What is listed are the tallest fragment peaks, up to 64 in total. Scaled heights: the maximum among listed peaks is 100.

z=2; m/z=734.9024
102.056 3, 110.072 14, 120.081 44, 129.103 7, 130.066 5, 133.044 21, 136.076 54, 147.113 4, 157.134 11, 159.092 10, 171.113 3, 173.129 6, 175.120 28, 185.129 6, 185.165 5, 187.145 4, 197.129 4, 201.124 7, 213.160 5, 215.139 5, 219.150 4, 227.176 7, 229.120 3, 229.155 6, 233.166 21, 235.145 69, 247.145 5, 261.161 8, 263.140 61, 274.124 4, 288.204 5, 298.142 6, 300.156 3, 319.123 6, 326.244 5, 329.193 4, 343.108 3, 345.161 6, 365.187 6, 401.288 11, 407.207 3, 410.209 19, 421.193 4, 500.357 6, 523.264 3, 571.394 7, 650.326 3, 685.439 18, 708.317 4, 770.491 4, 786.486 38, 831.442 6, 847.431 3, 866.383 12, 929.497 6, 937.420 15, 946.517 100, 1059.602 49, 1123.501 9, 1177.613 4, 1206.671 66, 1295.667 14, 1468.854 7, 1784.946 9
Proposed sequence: YVFLC(cam)TNAVLLR
Estimated confidence: 99%
Other candidates: none close
Modified residues: carbamidomethylation on C5 | Matched intensity: 75% | Cleavages seen: 10 of 11 | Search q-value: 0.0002 | Protein match: Cyclic pyranopterin monophosphate synthase 1 (moaA1, A0ABY3YUF3) | Location: 102-113 | Taxon: Streptomyces rimosus | Order not shown by the fragments: Y1-V2
Peak annotations:
ion	m/z
y(1) +R	175.120
y(2) +L	288.204
y(3) +L	401.288
y(4) +V	500.357
y(5) +A	571.394
y(6) +N	685.439
y(7) +T	786.486
y(8) +C(cam)	946.517
y(9) +L	1059.602
y(10) +F	1206.671
b(2) +YV	263.140
b(3) +F	410.209
y(8)-NH3	929.497
a(2)	235.145
int(AV)	171.113
int(VL-CO)	185.165
int(VL)	213.160
int(VF-CO)	219.150
int(LL)	227.176
int(FL-CO)	233.166
int(VF)	247.145
int(FL)	261.161
int(LC(cam))	274.124
int(VLL)	326.244
int(FLC(cam))	421.193
immonium F	120.081
immonium C(cam)	133.044
immonium Y	136.076

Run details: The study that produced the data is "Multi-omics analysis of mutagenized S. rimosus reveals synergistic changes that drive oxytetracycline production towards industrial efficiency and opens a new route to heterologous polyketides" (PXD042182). Source organism: Streptomyces rimosus subsp. rimosus. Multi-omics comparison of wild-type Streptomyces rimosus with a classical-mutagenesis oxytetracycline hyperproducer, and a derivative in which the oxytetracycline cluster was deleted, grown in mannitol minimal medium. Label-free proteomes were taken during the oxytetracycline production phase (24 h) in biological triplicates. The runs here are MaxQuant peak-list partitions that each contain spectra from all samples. Recorded for this sample: material: cells. Enzyme used for proteolysis: trypsin. Data acquired on Q Exactive HF. Fragment peaks have been charge-reduced to 1+ wherever their charge could be determined.